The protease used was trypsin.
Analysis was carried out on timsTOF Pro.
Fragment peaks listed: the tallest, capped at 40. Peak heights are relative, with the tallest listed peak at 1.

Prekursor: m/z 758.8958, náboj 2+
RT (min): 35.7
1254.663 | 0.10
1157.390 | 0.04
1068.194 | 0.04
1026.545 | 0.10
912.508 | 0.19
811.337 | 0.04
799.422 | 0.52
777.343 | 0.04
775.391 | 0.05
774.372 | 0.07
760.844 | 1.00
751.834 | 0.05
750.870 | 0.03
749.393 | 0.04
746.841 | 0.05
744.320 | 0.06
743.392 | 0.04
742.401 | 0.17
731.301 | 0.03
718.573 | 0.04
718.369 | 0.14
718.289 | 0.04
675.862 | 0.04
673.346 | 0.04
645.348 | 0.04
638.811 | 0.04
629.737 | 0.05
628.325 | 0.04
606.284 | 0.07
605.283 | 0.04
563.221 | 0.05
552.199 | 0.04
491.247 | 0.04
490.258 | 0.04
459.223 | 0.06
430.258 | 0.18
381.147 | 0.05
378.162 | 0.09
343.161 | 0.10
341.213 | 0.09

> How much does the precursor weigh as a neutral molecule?
Applying (m/z − 1.00728) × 2 yields 1515.777 Da.

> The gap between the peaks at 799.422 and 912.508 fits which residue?
Here the gap is 113.086, a match for leucine or isoleucine (L/I) with its residue mass of 113.084.

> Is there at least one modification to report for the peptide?
None to report.

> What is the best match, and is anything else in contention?
* YVDLNLGPSQPSVK (confident)

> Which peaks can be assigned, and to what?
ion	m/z
y4	430.258
y6	645.348
y7	742.401
y8	799.422
y9	912.508
y10	1026.545
y12	1254.663
b3	378.162
b4	491.247
b5	605.283
b6	718.369
b7	775.391
y6-NH3	628.325
LNL internal	341.213

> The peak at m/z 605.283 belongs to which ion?
m/z 605.283 is due to b5, that is, the first 5 residues (YVDLN), charge 1+.